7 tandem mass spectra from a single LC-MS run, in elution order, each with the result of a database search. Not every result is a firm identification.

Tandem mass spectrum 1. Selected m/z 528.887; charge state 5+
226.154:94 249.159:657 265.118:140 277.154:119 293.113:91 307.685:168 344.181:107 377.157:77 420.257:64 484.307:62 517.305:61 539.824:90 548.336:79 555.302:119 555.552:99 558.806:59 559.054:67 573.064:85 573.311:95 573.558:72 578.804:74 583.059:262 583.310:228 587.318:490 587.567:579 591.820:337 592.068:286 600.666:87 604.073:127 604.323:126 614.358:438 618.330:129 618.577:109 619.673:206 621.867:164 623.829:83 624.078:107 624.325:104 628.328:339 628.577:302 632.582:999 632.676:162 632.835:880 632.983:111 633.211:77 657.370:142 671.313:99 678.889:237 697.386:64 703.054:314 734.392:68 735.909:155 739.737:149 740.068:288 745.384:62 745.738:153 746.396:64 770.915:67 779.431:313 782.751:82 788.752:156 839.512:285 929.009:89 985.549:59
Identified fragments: y4 = 517.305 | y5 +P = 614.358 | y5++ = 307.685 | y7 +PK = 839.512 | y7++ = 420.257 | y8++ +K = 484.307 | y9++ +Q = 548.336 | y10++ +F = 621.867 | y11++ +N = 678.889 | y12++ +N = 735.909 | y13++ +S = 779.431 | y14+++ +K[+114.0429] = 600.666 | y15++ +G = 929.009 | y15+++ = 619.673 | y16++ +L = 985.549 | y16+++ = 657.370 | y17+++ +H = 703.054 | y18+++ +Q = 745.738 | y19+++ +E = 788.752 | b2 +LY = 277.154 | b5 +EQH = 671.313 | y9-NH3++ = 539.824 | y13-NH3++ = 770.915 | a2 = 249.159
Peptide call: LYEQHLGK[+114.0429]SNNFQKPKPAKGK[+114.0429], uncertain / LYEQHLGK[+114.0429]SNNFQKPKPAK[+114.0429]GK, uncertain
The doubt is over which residue is modified.

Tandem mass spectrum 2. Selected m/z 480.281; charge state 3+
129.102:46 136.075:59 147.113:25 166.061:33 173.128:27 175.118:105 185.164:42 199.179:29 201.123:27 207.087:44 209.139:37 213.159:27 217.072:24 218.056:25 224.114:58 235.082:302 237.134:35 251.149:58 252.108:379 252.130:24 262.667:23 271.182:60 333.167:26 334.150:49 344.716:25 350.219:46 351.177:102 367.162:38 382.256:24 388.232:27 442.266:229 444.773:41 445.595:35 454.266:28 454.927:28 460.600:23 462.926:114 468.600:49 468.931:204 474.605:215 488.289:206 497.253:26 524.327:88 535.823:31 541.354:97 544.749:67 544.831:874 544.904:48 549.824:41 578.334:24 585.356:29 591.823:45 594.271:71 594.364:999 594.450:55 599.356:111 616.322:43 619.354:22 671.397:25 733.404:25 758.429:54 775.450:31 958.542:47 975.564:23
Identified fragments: y1 +R = 175.118 | y4 +PIR = 541.354 | y4++ = 271.182 | y5++ +F = 344.716 | y6 +S = 775.450 | y6++ = 388.232 | y7++ +L = 444.773 | y8 +S = 975.564 | y8++ = 488.289 | y9++ +L = 544.831 | y10++ +V = 594.364 | y11+++ +H = 442.266 | b2 +NH = 252.108 | b3 +V = 351.177 | y4-NH3 = 524.327 | y4-NH3++ = 262.667 | y5-NH3 = 671.397 | y6-NH3 = 758.429 | y8-NH3 = 958.542 | y9-H2O++ = 535.823 | y10-H2O++ = 585.356 | b2-NH3 = 235.082 | b3-H2O = 333.167 | b3-NH3 = 334.150 | b7-H2O = 733.404 | a2 = 224.114 | p-NH3+++ = 474.605 | internal LS-CO = 173.128 | internal VL-CO = 185.164 | internal LS = 201.123 | internal HV-CO = 209.139 | internal VL = 213.159 | internal HV = 237.134 | internal HVL = 350.219
Peptide call: NHVLSLSFPIRR, secure
PTMs: none; Elemental formula: C65H107N21O16

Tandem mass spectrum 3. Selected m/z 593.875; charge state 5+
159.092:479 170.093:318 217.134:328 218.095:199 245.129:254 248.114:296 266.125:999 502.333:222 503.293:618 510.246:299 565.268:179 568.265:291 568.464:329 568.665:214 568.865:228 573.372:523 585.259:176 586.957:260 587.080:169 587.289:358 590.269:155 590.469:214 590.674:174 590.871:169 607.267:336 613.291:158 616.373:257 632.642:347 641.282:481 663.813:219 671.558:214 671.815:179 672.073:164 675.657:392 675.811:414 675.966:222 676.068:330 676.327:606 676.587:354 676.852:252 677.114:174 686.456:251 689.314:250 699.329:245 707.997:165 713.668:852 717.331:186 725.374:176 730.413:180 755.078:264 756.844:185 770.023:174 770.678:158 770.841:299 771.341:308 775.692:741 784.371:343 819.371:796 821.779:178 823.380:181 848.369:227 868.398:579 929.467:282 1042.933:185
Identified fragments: none made
Peptide call: not identified

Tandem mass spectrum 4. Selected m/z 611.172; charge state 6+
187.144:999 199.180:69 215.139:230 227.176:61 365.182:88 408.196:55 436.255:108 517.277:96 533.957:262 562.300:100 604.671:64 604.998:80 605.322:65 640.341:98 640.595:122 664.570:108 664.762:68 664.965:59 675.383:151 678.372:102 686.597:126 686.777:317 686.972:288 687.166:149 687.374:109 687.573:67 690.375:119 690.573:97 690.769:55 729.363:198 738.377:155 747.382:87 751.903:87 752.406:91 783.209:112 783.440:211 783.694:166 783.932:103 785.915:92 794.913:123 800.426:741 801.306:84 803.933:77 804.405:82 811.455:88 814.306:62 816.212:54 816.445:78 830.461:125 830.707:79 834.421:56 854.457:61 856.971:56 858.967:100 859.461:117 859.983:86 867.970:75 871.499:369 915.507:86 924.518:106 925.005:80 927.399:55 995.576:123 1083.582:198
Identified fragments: y4 = 562.300 | y5 +I = 675.383 | y7 +PV = 871.499 | y7++ = 436.255 | y9 +PD = 1083.582 | y12++ +SGK = 678.372 | y13++ +F = 751.903 | y14++ +P = 800.426 | y14+++ = 533.957 | y15++ +I = 856.971 | b2 +TL = 215.139 | b17++ = 854.457 | a2 = 187.144 | internal PFSGK = 517.277 | y13++ isotope = 752.406
Peptide call: TLEGMGAVHALRGEVVSIKIPFSGKPDPVITWQK selected as M+1, probable
PTMs: none; Elemental formula: C167H270N44O46S

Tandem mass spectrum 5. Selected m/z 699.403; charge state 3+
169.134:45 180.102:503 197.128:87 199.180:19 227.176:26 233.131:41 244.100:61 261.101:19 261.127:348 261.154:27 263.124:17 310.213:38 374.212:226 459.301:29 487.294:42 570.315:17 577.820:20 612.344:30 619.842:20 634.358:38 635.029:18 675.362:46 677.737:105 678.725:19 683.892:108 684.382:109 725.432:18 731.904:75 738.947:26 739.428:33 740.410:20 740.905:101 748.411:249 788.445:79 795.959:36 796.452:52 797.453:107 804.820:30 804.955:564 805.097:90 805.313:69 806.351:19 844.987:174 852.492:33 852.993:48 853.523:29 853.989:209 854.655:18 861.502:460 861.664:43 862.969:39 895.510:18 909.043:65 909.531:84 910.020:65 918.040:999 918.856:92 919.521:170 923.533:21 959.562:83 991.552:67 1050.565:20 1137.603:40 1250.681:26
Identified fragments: y3++ +PDK = 180.102 | y5 +PR = 612.344 | y6 +L = 725.432 | y10++ = 577.820 | y11++ +I = 634.358 | y12++ +V = 683.892 | y13++ +E = 748.411 | y14++ +L = 804.955 | y15++ +L = 861.502 | y16++ +L = 918.040 | y17++ +M[+15.9949] = 991.552 | b2 +LM[+15.9949] = 261.127 | b3 +L = 374.212 | b4 +L = 487.294 | y9-NH3 = 1050.565 | y10-NH3 = 1137.603 | y11-NH3 = 1250.681 | y14-H2O++ = 795.959 | y14-NH3++ = 796.452 | y15-H2O++ = 852.492 | y15-NH3++ = 852.993 | y16-H2O++ = 909.043 | y16-NH3++ = 909.531 | y17-CH4SO++ = 959.562 | b2-CH4SO = 197.128 | b3-CH4SO = 310.213 | a2 = 233.131 | a4 = 459.301 | p-CH4SO+++ = 677.737 | internal LL-CO = 199.180 | internal LL = 227.176
Peptide call: LM[+15.9949]LLLEVISGERLPRPDK selected as M+1, probable / LM[+15.9949]LLLEVISGERLPKPDR selected as M+1, outside chance
The fragments do not clearly separate these candidates.
PTMs: oxidation on M2; Elemental formula: C93H163N25O27S

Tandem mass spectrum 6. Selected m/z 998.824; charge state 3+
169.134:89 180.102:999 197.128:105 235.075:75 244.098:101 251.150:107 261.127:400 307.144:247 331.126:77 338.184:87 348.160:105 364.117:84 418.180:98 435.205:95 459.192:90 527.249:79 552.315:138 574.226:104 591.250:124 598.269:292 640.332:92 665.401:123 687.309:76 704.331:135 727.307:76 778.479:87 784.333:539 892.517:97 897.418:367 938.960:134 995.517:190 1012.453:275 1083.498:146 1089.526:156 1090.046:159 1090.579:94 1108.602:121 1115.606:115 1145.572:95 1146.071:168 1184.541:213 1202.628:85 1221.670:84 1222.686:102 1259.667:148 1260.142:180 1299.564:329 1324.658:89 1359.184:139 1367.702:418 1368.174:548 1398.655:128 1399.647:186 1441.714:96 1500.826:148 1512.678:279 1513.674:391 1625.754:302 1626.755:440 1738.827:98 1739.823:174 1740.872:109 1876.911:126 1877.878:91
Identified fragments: y2 +C[+57.0215]K = 307.144 | y3 +Q = 435.205 | y4 +Y = 598.269 | y5 +E = 727.307 | y6 +G = 784.333 | y7 +I = 897.418 | y8 +D = 1012.453 | y9 +A = 1083.498 | y10 +T = 1184.541 | y11 +D = 1299.564 | y12 +V = 1398.655 | y13 +N[+0.9840] = 1513.674 | y14 +L = 1626.755 | y15 +I = 1739.823 | y16 +H = 1876.911 | y16++ = 938.960 | y19++ +TSI = 1089.526 | y20++ +L = 1146.071 | y21++ +L = 1202.628 | b2 +IM[+15.9949] = 261.127 | b3 +S = 348.160 | b5 +EN = 591.250 | b6 +L = 704.331 | y3-NH3 = 418.180 | y24-NH3++ = 1359.184 | b2-CH4SO = 197.128 | b4-H2O = 459.192 | b5-CH4SO = 527.249 | b5-NH3 = 574.226 | b6-CH4SO = 640.332 | b6-NH3 = 687.309 | internal M[+15.9949]S = 235.075 | internal IH = 251.150 | internal SEN = 331.126 | internal SIH = 338.184 | internal M[+15.9949]SE = 364.117 | y12 isotope = 1399.647
Peptide call: IM[+15.9949]SENLLTSIHILN[+0.9840]VDTADIGEYQC[+57.0215]K, probable
PTMs: oxidation on M2, deamidation on N14 and carbamidomethylation on C25; Elemental formula: C128H208N32O46S2

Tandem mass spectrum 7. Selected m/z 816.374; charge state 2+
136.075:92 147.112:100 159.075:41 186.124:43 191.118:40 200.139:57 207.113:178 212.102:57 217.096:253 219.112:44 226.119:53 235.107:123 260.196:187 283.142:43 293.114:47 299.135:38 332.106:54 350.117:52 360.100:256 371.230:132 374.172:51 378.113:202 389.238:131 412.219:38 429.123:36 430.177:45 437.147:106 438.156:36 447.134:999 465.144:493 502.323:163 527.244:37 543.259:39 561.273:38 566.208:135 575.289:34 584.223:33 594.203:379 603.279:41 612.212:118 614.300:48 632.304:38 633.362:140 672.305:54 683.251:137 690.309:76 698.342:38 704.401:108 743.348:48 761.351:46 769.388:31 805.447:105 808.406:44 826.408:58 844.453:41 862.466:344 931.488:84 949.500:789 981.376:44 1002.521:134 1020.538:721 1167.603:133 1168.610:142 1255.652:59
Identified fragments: y1 +K = 147.112 | y2 +L = 260.196 | y3 +E = 389.238 | y4 +L = 502.323 | y5 +M = 633.362 | y6 +A = 704.401 | y7 +T = 805.447 | y8 +G = 862.466 | y9 +S = 949.500 | y10 +A = 1020.538 | y11 +F = 1167.603 | b3 +C[+39.9949]SF = 378.113 | b4 +S = 465.144 | b5 +F = 612.212 | b6 +A = 683.251 | y3-H2O = 371.230 | y8-H2O = 844.453 | y9-H2O = 931.488 | y10-H2O = 1002.521 | b3-H2O = 360.100 | b4-H2O = 447.134 | b5-H2O = 594.203 | b10-H2O = 981.376 | a3 = 350.117 | a4 = 437.147 | internal AS = 159.075 | internal FA-CO = 191.118 | internal SF-CO = 207.113 | internal SF-H2O = 217.096 | internal FA = 219.112 | internal SF = 235.107 | internal MLE = 374.172 | y11 isotope = 1168.610
Peptide call: C[+39.9949]SFSFASGTAMLELK, favoured

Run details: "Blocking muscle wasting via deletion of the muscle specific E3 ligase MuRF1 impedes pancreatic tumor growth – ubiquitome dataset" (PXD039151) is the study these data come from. Derived from Mus musculus. The study asks whether the muscle-specific E3 ubiquitin ligase MuRF1 is required for muscle wasting caused by pancreatic cancer. Wild-type and MuRF1 knockout mice received orthotopic KPC pancreatic tumor cells or saline (sham), and tibialis anterior muscles were collected over tumor progression. This dataset covers the ubiquitinome, measured on pooled muscle samples per group. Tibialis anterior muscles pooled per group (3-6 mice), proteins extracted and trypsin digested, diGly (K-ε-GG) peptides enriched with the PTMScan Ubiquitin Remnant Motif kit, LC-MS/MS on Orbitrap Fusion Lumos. Sample details: material: tibialis anterior muscle (pooled); extract: diGly (K-ε-GG) ubiquitin remnant peptide enrichment. The protease used was trypsin. The peptide ions were fragmented by HCD; the mass spectrometer was Orbitrap Fusion Lumos.